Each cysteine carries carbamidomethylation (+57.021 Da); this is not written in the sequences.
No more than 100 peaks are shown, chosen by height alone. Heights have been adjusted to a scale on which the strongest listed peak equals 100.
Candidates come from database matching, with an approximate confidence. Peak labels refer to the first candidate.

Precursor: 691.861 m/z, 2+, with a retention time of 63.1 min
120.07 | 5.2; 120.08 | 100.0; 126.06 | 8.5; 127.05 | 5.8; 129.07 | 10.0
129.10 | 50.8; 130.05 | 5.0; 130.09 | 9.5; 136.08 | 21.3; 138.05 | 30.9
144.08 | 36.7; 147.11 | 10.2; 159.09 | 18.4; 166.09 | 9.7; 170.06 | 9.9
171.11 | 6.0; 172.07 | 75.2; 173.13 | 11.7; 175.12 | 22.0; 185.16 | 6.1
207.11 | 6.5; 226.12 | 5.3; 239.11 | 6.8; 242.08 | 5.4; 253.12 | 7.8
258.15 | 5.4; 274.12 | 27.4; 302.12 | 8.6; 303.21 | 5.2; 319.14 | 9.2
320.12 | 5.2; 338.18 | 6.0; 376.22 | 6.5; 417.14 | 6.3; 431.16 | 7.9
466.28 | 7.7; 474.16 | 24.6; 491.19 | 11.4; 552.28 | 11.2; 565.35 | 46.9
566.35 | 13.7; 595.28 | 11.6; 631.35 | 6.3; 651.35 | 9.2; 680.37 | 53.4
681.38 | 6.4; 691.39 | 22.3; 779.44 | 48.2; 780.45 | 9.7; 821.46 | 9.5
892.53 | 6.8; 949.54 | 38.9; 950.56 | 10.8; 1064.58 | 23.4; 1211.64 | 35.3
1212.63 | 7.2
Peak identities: 120.08 imm. F, 129.10 y1-H2O+, 130.09 y1-NH3+, 136.08 imm. Y, 144.08 a1+, 147.11 y1+, 171.11 int. GL, 172.07 b1+, 302.12 b2-NH3+, 303.21 y2+, 319.14 b2+, 320.12 int. FDG, 417.14 b3-NH3+, 466.28 y3+, 474.16 b4-NH3+, 491.19 b4+, 565.35 y4+, 566.35 y4+ isotope, 680.37 y5+, 779.44 y6+, 780.45 y6+ isotope, 892.53 y7+, 949.54 y8+, 1064.58 y9+, 1211.64 y10+, 1212.63 y10+ isotope
Ranked matches: {"(carb)-QFDGLVDVYRK": 0.80}

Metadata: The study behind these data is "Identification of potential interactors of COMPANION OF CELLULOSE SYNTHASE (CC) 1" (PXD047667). The sample is from Arabidopsis thaliana. The digesting enzyme was trypsin. How were the spectra acquired? On Q Exactive HF, using HCD.